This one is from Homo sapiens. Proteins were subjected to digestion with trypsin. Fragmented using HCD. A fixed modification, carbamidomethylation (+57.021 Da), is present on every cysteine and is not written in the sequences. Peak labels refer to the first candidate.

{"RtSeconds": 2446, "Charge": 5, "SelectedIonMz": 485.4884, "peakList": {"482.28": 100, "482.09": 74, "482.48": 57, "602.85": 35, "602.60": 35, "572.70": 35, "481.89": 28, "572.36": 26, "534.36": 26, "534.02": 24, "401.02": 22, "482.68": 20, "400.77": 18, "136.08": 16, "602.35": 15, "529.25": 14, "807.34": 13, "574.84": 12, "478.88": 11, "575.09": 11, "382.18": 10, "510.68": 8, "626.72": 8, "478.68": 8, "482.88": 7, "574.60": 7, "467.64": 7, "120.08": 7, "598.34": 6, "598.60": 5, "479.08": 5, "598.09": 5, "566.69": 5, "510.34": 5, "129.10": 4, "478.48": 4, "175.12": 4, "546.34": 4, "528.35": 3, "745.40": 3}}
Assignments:
175.12,y1 +R
467.64,y11+++
510.34,y12+++ +K
534.02,y13+++ +A
572.36,y14+++ +D
626.72,y15+++ +Y
382.18,b3-NH3
529.25,b4-NH3
807.34,b6-NH3
481.89,prec-H2O^5
482.09,prec-NH3^5
120.08,immonium F
136.08,immonium Y
482.28,prec-NH3^5 13C
482.48,prec-NH3^5 13C2
482.68,prec-NH3^5 13C3
510.68,y12+++ 13C
534.36,y13+++ 13C
572.70,y14+++ 13C
Sequence: QNRFYDAKVRYKRALLLLR, probability 90%
PTMs: none
Elemental formula: C111H183N35O26
Taxon: Homo sapiens
Neutral mass: 2422.406 Da
Order not shown by the fragments: Q1-F4, V9-L18